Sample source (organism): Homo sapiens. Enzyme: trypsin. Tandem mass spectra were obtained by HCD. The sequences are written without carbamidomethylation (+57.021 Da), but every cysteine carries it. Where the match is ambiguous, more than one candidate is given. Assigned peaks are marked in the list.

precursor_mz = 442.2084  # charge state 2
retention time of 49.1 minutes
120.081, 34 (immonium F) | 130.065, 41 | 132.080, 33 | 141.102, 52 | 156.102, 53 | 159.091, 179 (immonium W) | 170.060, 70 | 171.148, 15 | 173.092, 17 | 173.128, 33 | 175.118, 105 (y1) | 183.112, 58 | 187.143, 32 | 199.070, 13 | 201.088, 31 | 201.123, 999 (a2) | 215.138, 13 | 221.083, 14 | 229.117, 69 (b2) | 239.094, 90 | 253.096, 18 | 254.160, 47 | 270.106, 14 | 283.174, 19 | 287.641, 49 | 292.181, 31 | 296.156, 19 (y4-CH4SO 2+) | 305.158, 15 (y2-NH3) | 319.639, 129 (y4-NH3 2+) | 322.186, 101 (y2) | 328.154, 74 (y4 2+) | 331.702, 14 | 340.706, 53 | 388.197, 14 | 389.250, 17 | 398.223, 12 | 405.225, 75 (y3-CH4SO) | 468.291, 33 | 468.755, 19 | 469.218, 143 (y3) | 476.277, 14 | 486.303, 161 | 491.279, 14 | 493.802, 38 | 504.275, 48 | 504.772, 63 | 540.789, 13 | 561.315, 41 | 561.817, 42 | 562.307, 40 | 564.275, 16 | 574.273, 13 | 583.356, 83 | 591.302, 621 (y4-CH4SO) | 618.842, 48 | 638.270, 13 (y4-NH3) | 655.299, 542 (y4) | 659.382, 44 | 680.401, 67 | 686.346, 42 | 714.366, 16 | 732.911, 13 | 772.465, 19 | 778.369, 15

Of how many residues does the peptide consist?
Length: 6 residues.

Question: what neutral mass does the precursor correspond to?
882.402 Da; that is (m/z − 1.00728) times 2.

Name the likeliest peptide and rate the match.
DIWM[Oxidation]FR
Reliability: high, 95%
Runners-up: none